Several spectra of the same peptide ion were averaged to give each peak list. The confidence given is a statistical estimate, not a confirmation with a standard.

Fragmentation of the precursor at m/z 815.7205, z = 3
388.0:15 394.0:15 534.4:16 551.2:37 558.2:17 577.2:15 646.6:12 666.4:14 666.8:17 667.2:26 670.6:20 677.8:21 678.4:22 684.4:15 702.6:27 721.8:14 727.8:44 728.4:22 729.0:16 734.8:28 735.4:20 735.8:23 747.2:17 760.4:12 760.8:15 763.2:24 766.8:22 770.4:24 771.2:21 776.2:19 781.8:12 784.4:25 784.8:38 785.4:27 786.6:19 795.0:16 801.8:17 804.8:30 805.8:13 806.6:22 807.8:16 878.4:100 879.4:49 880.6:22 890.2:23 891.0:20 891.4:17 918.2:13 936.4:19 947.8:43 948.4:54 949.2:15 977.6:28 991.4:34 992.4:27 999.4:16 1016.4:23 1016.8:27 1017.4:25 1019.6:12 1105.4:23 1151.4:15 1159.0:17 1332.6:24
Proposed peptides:
#1 GAWVHPEVDNPEHVPDDQIYK (99%)
Mods: none | Calculated monoisotopic mass: 2444.1397 Da | Residues whose order the peaks leave open: G1-A2, W3-V4, H5-V8, P11-H13, P15-K21
Assignments:
mz,ion
551.2,b5 or y4
666.4,b12++ or y5
727.8,y12++
734.8,b13++
784.8,b14++
785.4,y13++
878.4,y7
879.4,y7 isotope
947.8,y16++ or b17++
991.4,b9
992.4,b9 isotope
1016.4,y17++
1105.4,b10
1159.0,y19++

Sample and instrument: The sample was sourced from Danio rerio. Which fragmentation method? CID. MS2 resolution: low (0.5 m/z tolerance).